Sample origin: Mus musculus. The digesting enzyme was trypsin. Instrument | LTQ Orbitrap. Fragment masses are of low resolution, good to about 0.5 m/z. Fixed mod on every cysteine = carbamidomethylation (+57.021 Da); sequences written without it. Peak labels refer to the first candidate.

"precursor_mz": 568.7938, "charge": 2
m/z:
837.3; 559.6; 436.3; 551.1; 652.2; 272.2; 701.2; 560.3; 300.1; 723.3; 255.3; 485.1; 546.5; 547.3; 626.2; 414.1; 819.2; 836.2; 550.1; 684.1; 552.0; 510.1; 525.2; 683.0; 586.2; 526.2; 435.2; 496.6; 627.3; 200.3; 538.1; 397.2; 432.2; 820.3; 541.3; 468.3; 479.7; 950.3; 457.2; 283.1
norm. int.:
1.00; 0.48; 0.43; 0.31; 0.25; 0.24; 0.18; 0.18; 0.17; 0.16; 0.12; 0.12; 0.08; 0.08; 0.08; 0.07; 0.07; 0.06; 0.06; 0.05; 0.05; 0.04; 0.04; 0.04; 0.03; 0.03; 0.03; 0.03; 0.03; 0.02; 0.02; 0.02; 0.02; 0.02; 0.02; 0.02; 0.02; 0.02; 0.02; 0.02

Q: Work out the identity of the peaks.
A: 436.3: y4; 551.1: y5 +D; 652.2: y6 +T; 723.3: y7 +A; 837.3: y8 +N; 950.3: y9 +I; 300.1: b2 +WI; 414.1: b3 +N; 485.1: b4 +A; 586.2: b5 +T; 701.2: b6 +D; 397.2: b3-NH3; 684.1: b6-NH3; 272.2: a2; 457.2: a4; 559.6: prec-H2O++; 552.0: y5 iso1

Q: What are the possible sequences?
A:
1) WINATDPSAR(+6), probability 99%

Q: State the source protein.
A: Asparagine synthetase [glutamine-hydrolyzing] (Asns, Q61024), residues 541 to 550.

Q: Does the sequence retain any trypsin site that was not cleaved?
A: Count: 0.

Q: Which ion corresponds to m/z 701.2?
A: m/z 701.2 is identified as b6, representing the first 6 residues (WINATD), charge 1+.